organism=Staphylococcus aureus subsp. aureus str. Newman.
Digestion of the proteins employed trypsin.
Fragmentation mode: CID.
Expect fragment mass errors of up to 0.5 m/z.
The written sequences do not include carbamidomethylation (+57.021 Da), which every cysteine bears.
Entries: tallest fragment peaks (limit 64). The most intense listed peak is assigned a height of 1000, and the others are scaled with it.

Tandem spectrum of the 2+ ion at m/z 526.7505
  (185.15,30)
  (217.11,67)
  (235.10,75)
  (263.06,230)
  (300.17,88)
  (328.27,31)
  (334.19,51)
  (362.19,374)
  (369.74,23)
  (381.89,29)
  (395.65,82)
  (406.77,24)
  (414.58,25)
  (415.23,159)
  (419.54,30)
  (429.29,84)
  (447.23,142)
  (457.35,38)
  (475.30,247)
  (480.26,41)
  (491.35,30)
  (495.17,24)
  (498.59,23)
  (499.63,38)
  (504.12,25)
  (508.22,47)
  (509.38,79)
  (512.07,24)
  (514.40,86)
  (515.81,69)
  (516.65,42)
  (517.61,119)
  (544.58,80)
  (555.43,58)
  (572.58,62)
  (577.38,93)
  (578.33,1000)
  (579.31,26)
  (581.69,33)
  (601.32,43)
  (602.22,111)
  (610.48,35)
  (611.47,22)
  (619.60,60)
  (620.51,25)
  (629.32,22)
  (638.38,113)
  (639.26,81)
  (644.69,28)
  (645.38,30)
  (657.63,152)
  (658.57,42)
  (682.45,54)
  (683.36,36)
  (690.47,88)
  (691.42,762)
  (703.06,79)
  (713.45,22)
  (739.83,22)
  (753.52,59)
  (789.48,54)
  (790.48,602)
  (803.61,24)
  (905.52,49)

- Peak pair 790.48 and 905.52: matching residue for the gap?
  The residue mass of aspartate (D) is 115.03, which matches the gap of 115.04.

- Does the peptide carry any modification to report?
  Modified: yes (a heavy SILAC label on R8).

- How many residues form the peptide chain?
  The peptide has 8 residues.

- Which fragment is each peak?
  185.15 (y1+ +R(+10)), 300.17 (y2+ +D), 415.23 (y3+ +D), 578.33 (y4+ +Y), 691.42 (y5+ +L), 790.48 (y6+ +V), 395.65 (y6++), 905.52 (y7+ +D), 263.06 (b2+ +FD), 362.19 (b3+ +V), 475.30 (b4+ +L), 638.38 (b5+ +Y), 753.52 (b6+ +D), 457.35 (b4-H2O+), 235.10 (a2+), 334.19 (a3+), 517.61 (precursor-H2O++), 579.31 (y4+ isotope)

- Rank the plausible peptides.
  FDVLYDDR(+10)
Match probability: 99%

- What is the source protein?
  Proline--tRNA ligase (proS, A6QGG3), residues 499 to 506.

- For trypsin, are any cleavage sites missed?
  No, none.

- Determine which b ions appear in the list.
  b2, b3, b4, b5 and b6.